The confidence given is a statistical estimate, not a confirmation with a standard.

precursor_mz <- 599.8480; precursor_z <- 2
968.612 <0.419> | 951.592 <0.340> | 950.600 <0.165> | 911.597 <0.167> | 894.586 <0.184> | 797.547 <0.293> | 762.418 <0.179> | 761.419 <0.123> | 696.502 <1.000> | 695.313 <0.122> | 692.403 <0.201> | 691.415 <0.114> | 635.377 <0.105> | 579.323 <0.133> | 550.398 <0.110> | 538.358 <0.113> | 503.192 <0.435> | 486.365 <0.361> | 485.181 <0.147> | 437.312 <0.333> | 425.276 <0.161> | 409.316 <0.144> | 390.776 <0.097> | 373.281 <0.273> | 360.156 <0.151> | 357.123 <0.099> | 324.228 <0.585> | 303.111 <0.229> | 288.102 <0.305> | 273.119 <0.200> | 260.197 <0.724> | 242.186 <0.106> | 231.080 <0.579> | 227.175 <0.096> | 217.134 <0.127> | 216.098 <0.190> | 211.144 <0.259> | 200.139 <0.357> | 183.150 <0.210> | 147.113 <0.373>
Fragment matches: y1 147.113, y2 260.197, y3 373.281, y4 486.365, y6 696.502, y7 797.547, y8 911.597, y9 968.612, b2 231.080, b3 288.102, b5 503.192, y2-H2O 242.186, y9-H2O 950.600, y9-NH3 951.592, b5-H2O 485.181, b7-H2O 695.313, internal-PI-CO 183.150, internal-PI 211.144, internal-NT 216.098, internal-IL 227.175, internal-GNT 273.119, internal-MGN 303.111, internal-PIL 324.228, internal-TPIL 425.276, internal-PILI 437.312, internal-PILIL 550.398
Shortlist:
1. (+42.01)-GMGNTPILILK: 99%
Calculated mass: 1197.6791 Da; Error: +1.9 ppm

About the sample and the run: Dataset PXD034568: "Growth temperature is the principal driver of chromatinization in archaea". The study asks what drives the large variation in nucleoid-associated protein (NAP) abundance across archaea, combining phylogenomics with quantitative proteomics. This deposit holds whole-cell extract proteomes of Methanomassiliicoccus luminyensis, used to measure relative NAP investment as a fraction of total protein. Sample details: organism: Methanomassiliicoccus luminyensis; strain: DSM 25720; material: cells; extract: whole cell extract; time: 10 days growth. Proteolysis was carried out with trypsin. Spectra from Q Exactive, fragmentation method HCD.